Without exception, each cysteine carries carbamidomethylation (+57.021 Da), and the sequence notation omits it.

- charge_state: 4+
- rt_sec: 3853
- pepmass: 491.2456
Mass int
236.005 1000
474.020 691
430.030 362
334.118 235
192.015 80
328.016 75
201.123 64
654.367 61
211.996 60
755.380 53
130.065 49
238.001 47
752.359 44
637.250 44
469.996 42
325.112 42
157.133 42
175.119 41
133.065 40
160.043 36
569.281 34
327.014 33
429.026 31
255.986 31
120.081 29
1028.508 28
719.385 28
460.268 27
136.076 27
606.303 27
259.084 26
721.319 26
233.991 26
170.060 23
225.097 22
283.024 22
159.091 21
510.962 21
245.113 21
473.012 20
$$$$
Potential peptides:
1. HANPCGIAISSVSVADAHR - 90%
Elemental formula: C81H132N28O27S; Mass error: -0.2 ppm; Cleavages seen: 5 of 18; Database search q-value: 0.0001; Protein: Bifunctional purine biosynthesis protein PurH (purH, P9WHM7); Residues: 284-302; Species: Mycobacterium tuberculosis; Residues whose order the peaks leave open: H1-G6, I7-I9, S10-V12, S13-V14, A15-H18
Fragment matches: y1 (175.119), y5 (569.281), b6 (637.250), y7 (755.380), y10 (1028.508)

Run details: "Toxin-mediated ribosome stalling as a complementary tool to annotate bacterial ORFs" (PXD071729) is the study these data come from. The sample under study is from Mycobacterium tuberculosis H37Rv. The digestion used trypsin. Source instrument: Orbitrap Eclipse.